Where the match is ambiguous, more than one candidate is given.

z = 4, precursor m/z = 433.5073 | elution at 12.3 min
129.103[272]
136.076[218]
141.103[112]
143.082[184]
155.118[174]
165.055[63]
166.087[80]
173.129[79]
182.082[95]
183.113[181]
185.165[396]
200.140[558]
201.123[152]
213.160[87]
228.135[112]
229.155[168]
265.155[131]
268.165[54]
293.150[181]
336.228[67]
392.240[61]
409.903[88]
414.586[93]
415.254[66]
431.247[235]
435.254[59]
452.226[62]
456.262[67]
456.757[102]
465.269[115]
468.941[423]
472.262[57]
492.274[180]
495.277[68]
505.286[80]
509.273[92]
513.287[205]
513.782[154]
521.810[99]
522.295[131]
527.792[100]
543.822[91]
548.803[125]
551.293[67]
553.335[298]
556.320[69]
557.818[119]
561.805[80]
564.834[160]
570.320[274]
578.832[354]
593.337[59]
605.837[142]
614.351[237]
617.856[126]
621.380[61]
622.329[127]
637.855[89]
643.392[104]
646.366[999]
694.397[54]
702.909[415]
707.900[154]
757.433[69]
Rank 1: NLVLGEKRAKAVRNY
Reliability: 99%
Modified residues: none | Backbone bonds with an ion: 9 of 14 | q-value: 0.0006 | Species: Nitrospira moscoviensis | Neutral mass: 1730.000 Da | Order taken from the database: N1-L2, K7-K10, R13-N14
Ions assigned: 182.082 y1+ | 452.226 y3+ | 551.293 y4+ | 622.329 y5+ | 553.335 y9++ | 617.856 y10++ | 646.366 y11++ | 431.247 y11+++ | 702.909 y12++ | 468.941 y12+++ | 228.135 b2+ | 637.855 y11-NH3++ | 694.397 y12-NH3++ | 200.140 a2+ | 136.076 Imm-Y

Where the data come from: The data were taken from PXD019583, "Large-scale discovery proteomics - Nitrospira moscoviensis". Sampled organism(s): Nitrospira moscoviensis. Protein cleavage by chymotrypsin. Instrument used: Q Exactive.